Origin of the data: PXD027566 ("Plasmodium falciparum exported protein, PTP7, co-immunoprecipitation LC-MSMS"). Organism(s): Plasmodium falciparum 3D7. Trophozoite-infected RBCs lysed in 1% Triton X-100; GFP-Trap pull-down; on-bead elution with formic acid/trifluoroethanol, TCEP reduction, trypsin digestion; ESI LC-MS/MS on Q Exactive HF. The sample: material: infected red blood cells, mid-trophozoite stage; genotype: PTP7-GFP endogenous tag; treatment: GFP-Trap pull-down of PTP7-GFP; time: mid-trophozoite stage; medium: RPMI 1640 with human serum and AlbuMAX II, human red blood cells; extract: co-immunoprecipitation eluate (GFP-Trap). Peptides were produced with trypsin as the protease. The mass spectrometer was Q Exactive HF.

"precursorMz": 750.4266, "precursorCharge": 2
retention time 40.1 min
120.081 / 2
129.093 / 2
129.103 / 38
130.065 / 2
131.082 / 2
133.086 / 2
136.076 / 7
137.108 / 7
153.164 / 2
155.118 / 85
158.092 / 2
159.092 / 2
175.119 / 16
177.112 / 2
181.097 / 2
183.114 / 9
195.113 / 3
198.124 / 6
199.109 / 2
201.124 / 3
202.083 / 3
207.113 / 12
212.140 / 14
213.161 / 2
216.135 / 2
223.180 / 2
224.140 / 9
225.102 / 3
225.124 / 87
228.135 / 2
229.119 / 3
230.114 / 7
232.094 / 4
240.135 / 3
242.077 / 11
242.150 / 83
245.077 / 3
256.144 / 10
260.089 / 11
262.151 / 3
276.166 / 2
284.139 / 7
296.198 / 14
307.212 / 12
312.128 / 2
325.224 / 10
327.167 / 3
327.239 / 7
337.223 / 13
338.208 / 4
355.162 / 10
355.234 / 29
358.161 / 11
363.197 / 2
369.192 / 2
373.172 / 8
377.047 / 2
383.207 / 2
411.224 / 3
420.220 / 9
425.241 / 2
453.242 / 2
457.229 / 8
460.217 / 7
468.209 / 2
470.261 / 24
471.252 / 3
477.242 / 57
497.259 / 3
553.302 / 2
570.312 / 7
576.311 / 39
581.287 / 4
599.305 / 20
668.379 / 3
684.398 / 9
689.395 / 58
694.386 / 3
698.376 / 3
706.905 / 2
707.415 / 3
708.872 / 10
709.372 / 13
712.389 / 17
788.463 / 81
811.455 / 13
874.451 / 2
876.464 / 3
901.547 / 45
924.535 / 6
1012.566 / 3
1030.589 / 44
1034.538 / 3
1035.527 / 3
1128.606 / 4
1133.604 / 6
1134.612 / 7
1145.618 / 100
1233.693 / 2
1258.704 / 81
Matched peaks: y1 +R = 175.119 | y2 +T = 276.166 | y3 +S = 363.197 | y4 +G = 420.220 | y5 +G = 477.242 | y6 +V = 576.311 | y7 +L = 689.395 | y8 +V = 788.463 | y9 +I = 901.547 | y10 +E = 1030.589 | y11 +D = 1145.618 | y12 +I = 1258.704 | b2 +(+26)-SK = 242.150 | b3 +I = 355.234 | b4 +D = 470.261 | b5 +E = 599.305 | b6 +I = 712.389 | b7 +V = 811.455 | b8 +L = 924.535 | y1-NH3 = 158.092 | y5-NH3 = 460.217 | b2-H2O = 224.140 | b2-NH3 = 225.124 | b3-H2O = 337.223 | b3-NH3 = 338.208 | a3 = 327.239 | a6 = 684.398 | int. ID-CO = 201.124 | int. GGS = 202.083 | int. IV = 213.161 | int. ID = 229.119 | int. DE = 245.077 | int. IDE = 358.161 | int. DEIV = 457.229
Leading candidate: (+26)-SKIDEIVLVGGSTR - 75%; another sequence or form - 25%